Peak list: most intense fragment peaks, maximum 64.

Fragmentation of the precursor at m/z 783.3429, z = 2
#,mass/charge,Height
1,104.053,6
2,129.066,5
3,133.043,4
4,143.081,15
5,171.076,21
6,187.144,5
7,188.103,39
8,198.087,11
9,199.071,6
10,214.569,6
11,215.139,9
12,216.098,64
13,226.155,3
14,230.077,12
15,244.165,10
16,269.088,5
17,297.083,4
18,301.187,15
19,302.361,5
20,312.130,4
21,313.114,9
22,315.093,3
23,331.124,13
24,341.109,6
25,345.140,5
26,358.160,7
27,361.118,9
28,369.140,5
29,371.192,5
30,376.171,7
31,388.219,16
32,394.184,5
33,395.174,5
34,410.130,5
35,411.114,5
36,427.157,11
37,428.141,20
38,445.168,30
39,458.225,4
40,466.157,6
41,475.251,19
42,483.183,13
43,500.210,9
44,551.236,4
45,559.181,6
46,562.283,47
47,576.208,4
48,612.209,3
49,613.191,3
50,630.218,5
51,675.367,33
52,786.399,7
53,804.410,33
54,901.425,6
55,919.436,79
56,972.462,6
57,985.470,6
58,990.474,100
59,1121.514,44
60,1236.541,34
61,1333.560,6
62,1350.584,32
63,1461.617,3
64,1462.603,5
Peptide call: NTNDMADELSSSGPK, confident, 99%
PTMs: none | Formula: C61H100N18O28S | Monoisotopic mass: 1564.6675 Da | Error: +2.4 ppm | Matched intensity: 81% | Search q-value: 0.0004 | Residues whose order the peaks leave open: N1-T2, P14-K15
Fragment ions: 990.474 y10; 919.436 y9; 216.098 b2; 562.283 y6; 1121.514 y11; 188.103 a2; 1236.541 y12; 804.410 y8; 675.367 y7; 1350.584 y13; 445.168 b4; 428.141 b4-NH3; 475.251 y5; 388.219 y4; 301.187 y3; 331.124 int(TND); 230.077 int(ND); 198.087 b2-H2O; 427.157 b4-H2O; 244.165 y2; 361.118 int(NDM); 313.114 b3-NH3; 786.399 y8-H2O; 358.160 int(DEL); 199.071 b2-NH3; 972.462 y10-H2O; 1333.560 y13-NH3; 104.053 imm. M; 559.181 b5-NH3; 901.425 y9-H2O; 630.218 b6-NH3; 371.192 y4-NH3; 312.130 b3-H2O; 576.208 b5; 458.225 y5-NH3; 226.155 y2-H2O

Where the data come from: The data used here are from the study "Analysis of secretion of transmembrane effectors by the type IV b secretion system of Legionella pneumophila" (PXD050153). The sample analysed here came from Legionella pneumophila. Digested with trypsin. How were the spectra acquired? On Q Exactive, using HCD.